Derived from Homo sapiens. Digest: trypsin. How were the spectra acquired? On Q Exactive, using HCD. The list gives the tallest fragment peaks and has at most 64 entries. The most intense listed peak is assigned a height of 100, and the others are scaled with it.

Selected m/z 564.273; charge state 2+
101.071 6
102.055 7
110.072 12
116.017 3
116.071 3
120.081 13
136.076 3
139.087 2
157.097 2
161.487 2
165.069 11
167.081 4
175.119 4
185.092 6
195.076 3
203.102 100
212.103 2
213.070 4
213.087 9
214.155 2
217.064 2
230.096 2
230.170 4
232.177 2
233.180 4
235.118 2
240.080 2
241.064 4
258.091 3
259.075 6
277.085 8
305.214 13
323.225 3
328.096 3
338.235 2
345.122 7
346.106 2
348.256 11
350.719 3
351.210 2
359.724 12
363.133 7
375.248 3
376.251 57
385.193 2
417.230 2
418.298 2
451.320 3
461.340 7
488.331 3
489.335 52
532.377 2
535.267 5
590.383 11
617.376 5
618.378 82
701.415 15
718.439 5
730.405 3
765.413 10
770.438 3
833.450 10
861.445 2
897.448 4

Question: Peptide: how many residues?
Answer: Peptide length = 7 residues.

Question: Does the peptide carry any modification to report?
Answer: Yes. The peptide carries the following: a TMTpro tag on the N-terminus, oxidation on M4 and carbamidomethylation on C5.

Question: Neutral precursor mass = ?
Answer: Taking the proton mass 1.00728 off the m/z and then multiplying by 2 gives 1126.531 Da.

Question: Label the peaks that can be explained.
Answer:
102.06 → immonium E
185.09 → y2-H2O
203.10 → y2
230.10 → C[+57.0215]P-CO internal
258.09 → C[+57.0215]P internal
259.08 → EM[+15.9949]-H2O internal
277.09 → EM[+15.9949] internal
305.21 → cleaved tag
345.12 → y3-H2O
348.26 → a1
363.13 → y3
376.25 → b1
461.34 → a2
489.34 → b2
590.38 → a3
618.38 → b3
701.42 → b4-CH4SO
765.41 → b4
861.45 → b5-CH4SO

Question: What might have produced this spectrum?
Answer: [+304.2071]-ALEM[+15.9949]C[+57.0215]PS (0.95)

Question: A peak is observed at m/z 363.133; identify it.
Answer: The ion at m/z 363.133 is y3, corresponding to the last 3 residues (CPS), charge 1+.